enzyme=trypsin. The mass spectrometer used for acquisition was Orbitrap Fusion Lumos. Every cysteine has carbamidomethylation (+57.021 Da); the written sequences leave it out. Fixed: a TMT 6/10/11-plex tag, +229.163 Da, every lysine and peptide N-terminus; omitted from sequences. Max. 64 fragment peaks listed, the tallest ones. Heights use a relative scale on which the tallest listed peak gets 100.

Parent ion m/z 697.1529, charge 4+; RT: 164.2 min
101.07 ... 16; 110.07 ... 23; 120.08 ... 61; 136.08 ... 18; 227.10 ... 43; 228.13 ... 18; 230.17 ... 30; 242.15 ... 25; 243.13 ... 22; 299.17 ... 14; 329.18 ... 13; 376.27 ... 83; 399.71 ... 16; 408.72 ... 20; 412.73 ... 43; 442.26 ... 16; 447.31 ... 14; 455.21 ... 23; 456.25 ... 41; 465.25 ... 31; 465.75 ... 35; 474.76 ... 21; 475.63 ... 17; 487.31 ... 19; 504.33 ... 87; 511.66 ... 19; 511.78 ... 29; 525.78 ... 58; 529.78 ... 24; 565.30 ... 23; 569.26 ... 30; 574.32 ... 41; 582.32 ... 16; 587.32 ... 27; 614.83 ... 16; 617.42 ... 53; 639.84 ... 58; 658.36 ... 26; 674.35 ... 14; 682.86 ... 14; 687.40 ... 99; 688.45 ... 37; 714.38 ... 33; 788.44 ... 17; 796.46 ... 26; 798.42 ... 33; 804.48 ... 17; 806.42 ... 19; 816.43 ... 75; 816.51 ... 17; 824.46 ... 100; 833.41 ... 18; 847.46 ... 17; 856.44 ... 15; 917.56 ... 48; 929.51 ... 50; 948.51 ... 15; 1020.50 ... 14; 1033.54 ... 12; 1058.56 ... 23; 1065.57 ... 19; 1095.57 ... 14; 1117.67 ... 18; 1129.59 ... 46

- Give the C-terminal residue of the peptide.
  K = lysine.

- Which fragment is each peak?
  376.27 is y1+ +K, 504.33 is y2+ +Q, 617.42 is y3+ +L, 688.45 is y4+ +A, 816.51 is y5+ +Q, 917.56 is y6+ +T, 1117.67 is y8+ +SI, 587.32 is b3+ +EEV, 658.36 is b4+ +A, 816.43 is b6+ +GT, 929.51 is b7+ +L, 1058.56 is b8+ +E, 1129.59 is b9+ +A, 487.31 is y2-NH3+, 798.42 is b6-H2O+, 228.13 is internal VAG, 299.17 is internal AVQ, 329.18 is internal IQS, 101.07 is imm. Q, 230.17 is tag ion

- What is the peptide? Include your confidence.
  EEVAGTLEAVQAIQSITQALQK [probable, 90%]

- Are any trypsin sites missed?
  No.